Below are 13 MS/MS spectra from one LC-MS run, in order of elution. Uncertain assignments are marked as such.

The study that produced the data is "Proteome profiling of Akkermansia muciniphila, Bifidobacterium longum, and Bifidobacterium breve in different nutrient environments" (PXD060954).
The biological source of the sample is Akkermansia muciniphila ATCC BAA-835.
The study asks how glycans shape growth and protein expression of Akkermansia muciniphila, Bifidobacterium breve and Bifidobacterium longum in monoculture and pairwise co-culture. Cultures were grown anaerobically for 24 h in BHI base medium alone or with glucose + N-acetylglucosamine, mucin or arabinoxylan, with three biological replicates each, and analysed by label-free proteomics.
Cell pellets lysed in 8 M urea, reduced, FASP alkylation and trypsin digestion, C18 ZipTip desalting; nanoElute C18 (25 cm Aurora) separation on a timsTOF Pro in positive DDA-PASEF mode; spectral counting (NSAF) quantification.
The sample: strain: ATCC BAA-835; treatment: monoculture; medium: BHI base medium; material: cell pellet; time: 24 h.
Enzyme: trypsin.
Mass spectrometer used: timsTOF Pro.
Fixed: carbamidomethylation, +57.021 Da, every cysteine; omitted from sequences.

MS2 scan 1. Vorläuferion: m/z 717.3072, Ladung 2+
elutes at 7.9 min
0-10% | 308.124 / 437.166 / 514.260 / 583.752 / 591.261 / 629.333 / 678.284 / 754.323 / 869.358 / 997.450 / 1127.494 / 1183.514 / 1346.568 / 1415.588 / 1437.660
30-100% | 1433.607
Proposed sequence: SYGEKDYNNMGR, 0.99
Chemical formula: C59H88N18O22S; Theoretical neutral mass: 1432.6041 Da; Bond coverage: 7 of 11; Protein match: Uncharacterized protein (Amuc_1599, B2ULN2); Order not fixed by the main ion series: N8-R12
Assignments: 591.261 = y5 | 754.323 = y6 | 869.358 = y7 | 997.450 = y8 | 1183.514 = y10 | 1346.568 = y11 | 308.124 = b3 | 437.166 = b4 | 583.752 = y10-17^2 | 1433.607 = precursor

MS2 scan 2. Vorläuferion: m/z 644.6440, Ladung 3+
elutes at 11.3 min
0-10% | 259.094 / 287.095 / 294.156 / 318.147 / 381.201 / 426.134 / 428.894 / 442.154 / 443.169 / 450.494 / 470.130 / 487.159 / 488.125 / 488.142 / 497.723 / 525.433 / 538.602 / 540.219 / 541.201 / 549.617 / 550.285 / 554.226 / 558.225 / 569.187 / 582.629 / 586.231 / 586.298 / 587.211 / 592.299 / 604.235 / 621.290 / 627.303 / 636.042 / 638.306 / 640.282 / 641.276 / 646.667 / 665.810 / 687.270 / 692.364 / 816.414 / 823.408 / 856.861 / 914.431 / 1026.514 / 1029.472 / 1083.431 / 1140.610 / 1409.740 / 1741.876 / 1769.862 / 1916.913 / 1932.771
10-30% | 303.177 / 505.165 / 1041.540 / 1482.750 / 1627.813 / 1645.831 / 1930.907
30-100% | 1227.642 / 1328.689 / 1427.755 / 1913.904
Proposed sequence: DGNWVTSMRPTTPADQR, 0.65 / something else, 0.35
Assignments: 303.177 = y2 | 586.298 = y5 | 1041.540 = y9 | 1645.831 = y14 | 823.408 = y14^2 | 287.095 = b3 | 1627.813 = y14-18 | 1741.876 = y15-18 | 554.226 = b5-18 | 1029.472 = b9-18

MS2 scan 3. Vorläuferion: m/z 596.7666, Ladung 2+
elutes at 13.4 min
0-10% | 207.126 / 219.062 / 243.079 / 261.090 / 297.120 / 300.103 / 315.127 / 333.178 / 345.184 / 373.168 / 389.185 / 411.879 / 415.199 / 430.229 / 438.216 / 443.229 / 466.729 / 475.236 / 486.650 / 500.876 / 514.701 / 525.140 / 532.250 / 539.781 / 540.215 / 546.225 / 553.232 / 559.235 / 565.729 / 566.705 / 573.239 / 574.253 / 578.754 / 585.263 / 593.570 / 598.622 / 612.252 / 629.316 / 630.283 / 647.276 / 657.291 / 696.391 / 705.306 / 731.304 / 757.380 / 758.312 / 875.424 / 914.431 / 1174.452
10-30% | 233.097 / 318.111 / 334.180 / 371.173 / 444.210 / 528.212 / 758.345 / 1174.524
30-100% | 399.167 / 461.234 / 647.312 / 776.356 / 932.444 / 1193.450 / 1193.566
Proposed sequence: EMGVEWQGEK, 0.99
Chemical formula: C51H77N13O18S; Theoretical neutral mass: 1191.5230 Da; Bond coverage: 7 of 9; Protein match: Uncharacterized protein (Amuc_1985, B2UNT0); Order not fixed by the main ion series: G8-K10
Assignments: 333.178 = y3 | 461.234 = y4 | 647.312 = y5 | 776.356 = y6 | 875.424 = y7 | 438.216 = y7^2 | 932.444 = y8 | 466.729 = y8^2 | 532.250 = y9^2 | 261.090 = b2 | 318.111 = b3 | 546.225 = b5 | 443.229 = y4-18 | 444.210 = y4-17 | 630.283 = y5-17 | 758.345 = y6-18 | 914.431 = y8-18 | 243.079 = b2-18 | 300.103 = b3-18 | 399.167 = b4-18 | 528.212 = b5-18 | 233.097 = a2 | 297.120 = internal QGE-18 | 315.127 = internal QGE | 415.199 = internal VEW

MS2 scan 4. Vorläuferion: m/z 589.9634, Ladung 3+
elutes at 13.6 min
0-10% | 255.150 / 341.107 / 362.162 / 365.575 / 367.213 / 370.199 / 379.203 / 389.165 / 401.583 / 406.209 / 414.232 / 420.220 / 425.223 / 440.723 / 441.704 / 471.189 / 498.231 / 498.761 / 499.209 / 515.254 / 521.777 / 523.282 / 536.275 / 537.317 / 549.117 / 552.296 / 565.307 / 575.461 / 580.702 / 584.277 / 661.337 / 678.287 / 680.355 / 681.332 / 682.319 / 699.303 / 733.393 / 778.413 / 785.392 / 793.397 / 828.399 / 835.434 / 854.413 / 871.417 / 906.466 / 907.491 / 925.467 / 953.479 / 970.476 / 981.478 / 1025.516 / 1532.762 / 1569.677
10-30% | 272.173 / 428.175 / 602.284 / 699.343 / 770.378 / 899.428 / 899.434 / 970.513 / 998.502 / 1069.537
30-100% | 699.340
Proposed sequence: GYNIHSLNVAPSQDPR, 0.90
Chemical formula: C76H118N24O25; Theoretical neutral mass: 1766.8700 Da; Bond coverage: 7 of 15; Protein match: Acetolactate synthase small subunit (Amuc_0809, B2UQA7); Order not fixed by the main ion series: G1-L7, Q13-D14, P15-R16
Assignments: 272.173 = y2 | 515.254 = y4 | 602.284 = y5 | 699.343 = y6 | 770.378 = y7 | 785.392 = b7 | 899.434 = b8 | 998.502 = b9 | 1069.537 = b10 | 498.231 = y4-17 | 681.332 = y6-18 | 682.319 = y6-17 | 441.704 = b8-17^2 | 981.478 = b9-17 | 970.513 = a9 | 414.232 = internal SLNV | 428.175 = internal PSQD

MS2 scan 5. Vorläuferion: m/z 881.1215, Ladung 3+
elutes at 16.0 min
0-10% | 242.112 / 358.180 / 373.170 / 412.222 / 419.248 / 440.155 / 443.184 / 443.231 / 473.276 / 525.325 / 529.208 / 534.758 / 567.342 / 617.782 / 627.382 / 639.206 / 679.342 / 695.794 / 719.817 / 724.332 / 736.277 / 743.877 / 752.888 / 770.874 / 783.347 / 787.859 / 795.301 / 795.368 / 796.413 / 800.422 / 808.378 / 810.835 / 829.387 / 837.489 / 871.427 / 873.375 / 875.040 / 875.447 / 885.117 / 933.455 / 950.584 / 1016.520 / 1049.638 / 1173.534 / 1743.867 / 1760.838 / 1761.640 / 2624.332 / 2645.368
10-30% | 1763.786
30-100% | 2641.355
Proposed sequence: RPVAGISVGLVTEQNDQHEITSYK, 0.60 / something else, 0.40
Assignments: 617.782 = y10^2 | 837.489 = b9 | 419.248 = b9^2 | 950.584 = b10 | 1049.638 = b11 | 525.325 = b11^2 | 787.859 = y13-18^2 | 567.342 = b12-17^2 | 875.447 = precursor-17^3 | 2641.355 = precursor

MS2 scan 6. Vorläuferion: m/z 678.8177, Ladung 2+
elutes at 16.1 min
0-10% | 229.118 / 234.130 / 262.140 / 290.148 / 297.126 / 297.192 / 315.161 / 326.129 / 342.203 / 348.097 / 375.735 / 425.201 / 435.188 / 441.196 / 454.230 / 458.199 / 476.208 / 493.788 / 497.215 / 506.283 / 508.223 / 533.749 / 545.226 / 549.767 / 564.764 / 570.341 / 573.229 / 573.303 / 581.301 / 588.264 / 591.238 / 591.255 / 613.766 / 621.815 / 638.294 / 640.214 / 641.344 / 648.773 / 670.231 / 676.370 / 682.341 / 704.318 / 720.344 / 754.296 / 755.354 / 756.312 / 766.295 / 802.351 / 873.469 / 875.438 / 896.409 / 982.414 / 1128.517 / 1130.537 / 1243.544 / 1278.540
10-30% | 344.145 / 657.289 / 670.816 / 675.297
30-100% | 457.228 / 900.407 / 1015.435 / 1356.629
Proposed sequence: LDIDPQSYYDK, 0.99
Chemical formula: C61H89N13O22; Theoretical neutral mass: 1355.6245 Da; Bond coverage: 8 of 10; Protein match: Squalene/phytoene synthase (Amuc_1464, B2UL13); Order not fixed by the main ion series: P5-Q6, D10-K11
Assignments: 262.140 = y2 | 425.201 = y3 | 588.264 = y4 | 675.297 = y5 | 900.407 = y7 | 1015.435 = y8 | 508.223 = y8^2 | 1128.517 = y9 | 564.764 = y9^2 | 1243.544 = y10 | 229.118 = b2 | 342.203 = b3 | 457.228 = b4 | 682.341 = b6 | 657.289 = y5-18 | 613.766 = y10-17^2 | 1356.629 = precursor | 344.145 = internal DID | 441.196 = internal DIDP | 454.230 = internal IDPQ

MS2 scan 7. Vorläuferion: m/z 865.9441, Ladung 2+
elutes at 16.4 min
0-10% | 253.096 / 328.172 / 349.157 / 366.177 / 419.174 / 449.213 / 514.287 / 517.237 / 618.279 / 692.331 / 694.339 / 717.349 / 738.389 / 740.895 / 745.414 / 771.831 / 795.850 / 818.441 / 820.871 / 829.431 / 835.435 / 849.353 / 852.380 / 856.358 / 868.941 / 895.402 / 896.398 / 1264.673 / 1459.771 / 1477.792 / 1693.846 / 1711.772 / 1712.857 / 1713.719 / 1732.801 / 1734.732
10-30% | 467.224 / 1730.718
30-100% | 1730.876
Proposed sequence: DHLTPIDQSIADHLR, 0.60 / something else, 0.40
Assignments: 1264.673 = y11 | 253.096 = b2 | 366.177 = b3 | 467.224 = b4 | 449.213 = b4-18 | 1730.876 = precursor

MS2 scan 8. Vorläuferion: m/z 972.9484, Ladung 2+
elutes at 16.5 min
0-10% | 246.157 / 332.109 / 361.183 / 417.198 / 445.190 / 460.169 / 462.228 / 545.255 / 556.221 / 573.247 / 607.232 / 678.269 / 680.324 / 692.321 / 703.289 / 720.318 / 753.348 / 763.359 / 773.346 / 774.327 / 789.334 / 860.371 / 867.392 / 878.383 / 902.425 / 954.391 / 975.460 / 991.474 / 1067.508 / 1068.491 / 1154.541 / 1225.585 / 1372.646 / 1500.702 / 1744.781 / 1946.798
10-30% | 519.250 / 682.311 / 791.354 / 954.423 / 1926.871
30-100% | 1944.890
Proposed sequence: LSDEQFASISNAYGTDAR, 0.99
Chemical formula: C82H125N23O32; Theoretical neutral mass: 1943.8861 Da; Bond coverage: 14 of 17; Protein match: Argininosuccinate lyase (argH, B2UQD9); Order not fixed by the main ion series: L1-S2, D3-E4, A17-R18
Assignments: 246.157 = y2 | 361.183 = y3 | 462.228 = y4 | 519.250 = y5 | 682.311 = y6 | 753.348 = y7 | 867.392 = y8 | 954.423 = y9 | 1067.508 = y10 | 1154.541 = y11 | 1225.585 = y12 | 1372.646 = y13 | 1500.702 = y14 | 1744.781 = y16 | 445.190 = b4 | 573.247 = b5 | 720.318 = b6 | 791.354 = b7 | 878.383 = b8 | 991.474 = b9 | 556.221 = b5-17 | 703.289 = b6-17 | 773.346 = b7-18 | 774.327 = b7-17 | 860.371 = b8-18 | 417.198 = a4 | 545.255 = a5 | 692.321 = a6 | 763.359 = a7 | 1944.890 = precursor | 332.109 = internal SDE | 460.169 = internal SDEQ

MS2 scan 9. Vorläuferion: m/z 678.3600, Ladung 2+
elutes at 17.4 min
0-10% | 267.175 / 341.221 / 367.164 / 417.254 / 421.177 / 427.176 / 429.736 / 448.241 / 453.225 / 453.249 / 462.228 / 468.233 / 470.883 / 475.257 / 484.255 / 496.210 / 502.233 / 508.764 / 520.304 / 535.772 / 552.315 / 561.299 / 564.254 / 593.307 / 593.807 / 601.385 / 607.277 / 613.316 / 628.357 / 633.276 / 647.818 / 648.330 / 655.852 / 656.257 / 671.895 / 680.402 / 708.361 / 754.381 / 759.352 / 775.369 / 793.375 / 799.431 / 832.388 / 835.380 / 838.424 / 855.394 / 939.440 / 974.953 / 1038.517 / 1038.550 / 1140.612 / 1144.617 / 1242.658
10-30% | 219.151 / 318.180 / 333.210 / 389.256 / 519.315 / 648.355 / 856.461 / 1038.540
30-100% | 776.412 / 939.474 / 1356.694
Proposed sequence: LGFVYQESVSVK, 0.99
Chemical formula: C63H98N14O19; Theoretical neutral mass: 1354.7133 Da; Bond coverage: 8 of 11; Protein match: Sulfite reductase (NADPH) (Amuc_1294, B2URN3); Order not fixed by the main ion series: S8-V9, S10-K12
Assignments: 333.210 = y3 | 519.315 = y5 | 648.355 = y6 | 776.412 = y7 | 939.474 = y8 | 1038.550 = y9 | 593.307 = y10^2 | 1242.658 = y11 | 318.180 = b3 | 417.254 = b4 | 708.361 = b6 | 613.316 = y11-17^2 | 389.256 = a4 | 593.807 = y10^2 13C

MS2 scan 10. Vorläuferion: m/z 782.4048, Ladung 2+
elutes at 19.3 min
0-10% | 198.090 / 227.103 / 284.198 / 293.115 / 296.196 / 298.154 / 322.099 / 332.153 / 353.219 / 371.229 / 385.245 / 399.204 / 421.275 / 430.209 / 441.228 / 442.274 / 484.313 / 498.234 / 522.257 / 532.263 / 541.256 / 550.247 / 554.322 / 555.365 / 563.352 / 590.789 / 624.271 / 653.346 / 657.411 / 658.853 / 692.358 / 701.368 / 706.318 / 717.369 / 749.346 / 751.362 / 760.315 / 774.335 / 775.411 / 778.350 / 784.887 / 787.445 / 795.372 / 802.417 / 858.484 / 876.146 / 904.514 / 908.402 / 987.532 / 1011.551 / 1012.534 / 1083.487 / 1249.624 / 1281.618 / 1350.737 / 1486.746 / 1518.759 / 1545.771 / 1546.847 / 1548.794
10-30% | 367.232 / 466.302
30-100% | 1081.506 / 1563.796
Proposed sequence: WKDFEAMTLPVAR, 0.90
Chemical formula: C72H110N18O19S; Theoretical neutral mass: 1562.7915 Da; Bond coverage: 8 of 12; Protein match: Adenylate kinase (adk, B2UQN1); Order not fixed by the main ion series: W1-K2, P10-R13
Assignments: 442.274 = y4 | 555.365 = y5 | 787.445 = y7 | 858.484 = y8 | 987.532 = y9 | 1249.624 = y11 | 430.209 = b3 | 706.318 = b5 | 908.402 = b7 | 298.154 = b2-17 | 760.315 = b6-17 | 1563.796 = precursor

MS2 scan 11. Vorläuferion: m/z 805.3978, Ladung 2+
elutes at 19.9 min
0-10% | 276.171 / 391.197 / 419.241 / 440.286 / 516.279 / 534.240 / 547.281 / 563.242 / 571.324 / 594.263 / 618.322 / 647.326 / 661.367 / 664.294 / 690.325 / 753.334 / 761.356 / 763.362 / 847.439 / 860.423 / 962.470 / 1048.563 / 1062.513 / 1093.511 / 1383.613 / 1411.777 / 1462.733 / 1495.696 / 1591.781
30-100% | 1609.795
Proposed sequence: FKDGDTVWIEPFR, 0.90
Chemical formula: C76H108N18O21; Theoretical neutral mass: 1608.7936 Da; Bond coverage: 8 of 12; Protein match: 4Fe-4S ferredoxin iron-sulfur binding domain protein (Amuc_0984, B2UQS8); Order not fixed by the main ion series: G4-D5, I9-E10, P11-R13
Assignments: 419.241 = y3 | 661.367 = y5 | 847.439 = y6 | 1462.733 = y12 | 276.171 = b2 | 391.197 = b3 | 563.242 = b5 | 664.294 = b6 | 763.362 = b7 | 1609.795 = precursor
Probably co-isolated: YALGAAAMVAQDWNK [z=2] - 618.322 = b7 | 690.325 = y5 | 761.356 = y6 | 860.423 = y7

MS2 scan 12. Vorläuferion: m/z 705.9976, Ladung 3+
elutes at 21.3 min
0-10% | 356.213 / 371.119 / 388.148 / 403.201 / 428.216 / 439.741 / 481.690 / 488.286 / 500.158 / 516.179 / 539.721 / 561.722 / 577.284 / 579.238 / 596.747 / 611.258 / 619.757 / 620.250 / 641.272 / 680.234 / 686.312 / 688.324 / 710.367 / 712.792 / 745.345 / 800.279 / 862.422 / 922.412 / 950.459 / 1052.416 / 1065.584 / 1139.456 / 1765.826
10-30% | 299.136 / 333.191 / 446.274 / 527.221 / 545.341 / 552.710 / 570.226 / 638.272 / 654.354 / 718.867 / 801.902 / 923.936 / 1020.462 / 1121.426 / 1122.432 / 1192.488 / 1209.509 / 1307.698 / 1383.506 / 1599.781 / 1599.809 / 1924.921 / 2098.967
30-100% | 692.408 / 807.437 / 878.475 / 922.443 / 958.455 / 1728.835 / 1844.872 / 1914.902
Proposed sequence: SNADEYEKDSVADFVLWK, 0.99
Chemical formula: C95H138N22O33; Theoretical neutral mass: 2114.9797 Da; Bond coverage: 14 of 17; Protein match: Cysteine--tRNA ligase (cysS, B2UQX2); Order not fixed by the main ion series: S1-N2, K8-D9, W17-K18
Assignments: 333.191 = y2 | 446.274 = y3 | 545.341 = y4 | 692.408 = y5 | 807.437 = y6 | 878.475 = y7 | 439.741 = y7^2 | 1307.698 = y11 | 654.354 = y11^2 | 718.867 = y12^2 | 1599.809 = y13 | 1728.835 = y14 | 922.443 = y15^2 | 1914.902 = y16 | 388.148 = b4 | 1052.416 = b9 | 1139.456 = b10 | 570.226 = b10^2 | 619.757 = b11^2 | 712.792 = b13^2 | 710.367 = y12-17^2 | 371.119 = b4-17 | 500.158 = b5-17 | 1121.426 = b10-18 | 1122.432 = b10-17 | 561.722 = b10-17^2 | 611.258 = b11-17^2

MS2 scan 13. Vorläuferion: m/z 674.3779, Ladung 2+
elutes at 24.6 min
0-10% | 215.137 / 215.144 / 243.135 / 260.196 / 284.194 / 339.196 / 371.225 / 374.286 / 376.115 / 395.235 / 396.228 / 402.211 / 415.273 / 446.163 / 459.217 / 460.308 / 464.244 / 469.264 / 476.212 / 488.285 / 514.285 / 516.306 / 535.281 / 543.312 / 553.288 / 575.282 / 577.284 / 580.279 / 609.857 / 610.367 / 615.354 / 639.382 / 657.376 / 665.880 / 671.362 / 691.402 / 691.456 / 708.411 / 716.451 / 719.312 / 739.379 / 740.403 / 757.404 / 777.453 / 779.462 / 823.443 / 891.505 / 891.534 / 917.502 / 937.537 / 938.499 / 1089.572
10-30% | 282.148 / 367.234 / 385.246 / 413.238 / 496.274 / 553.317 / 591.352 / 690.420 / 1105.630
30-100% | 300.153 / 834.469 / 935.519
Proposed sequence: ELGITGSVMSLLK, 0.98
Chemical formula: C59H106N14O19S; Theoretical neutral mass: 1346.7479 Da; Bond coverage: 10 of 12; Protein match: Formate--tetrahydrofolate ligase (fhs, B2UN63); Order not fixed by the main ion series: S10-L11, L12-K13
Assignments: 260.196 = y2 | 460.308 = y4 | 591.352 = y5 | 690.420 = y6 | 777.453 = y7 | 834.469 = y8 | 935.519 = y9 | 1105.630 = y11 | 553.317 = y11^2 | 609.857 = y12^2 | 243.135 = b2 | 300.153 = b3 | 413.238 = b4 | 514.285 = b5 | 757.404 = b8 | 917.502 = y9-18 | 282.148 = b3-18 | 496.274 = b5-18 | 215.137 = a2 | 385.246 = a4 | 284.194 = internal LGI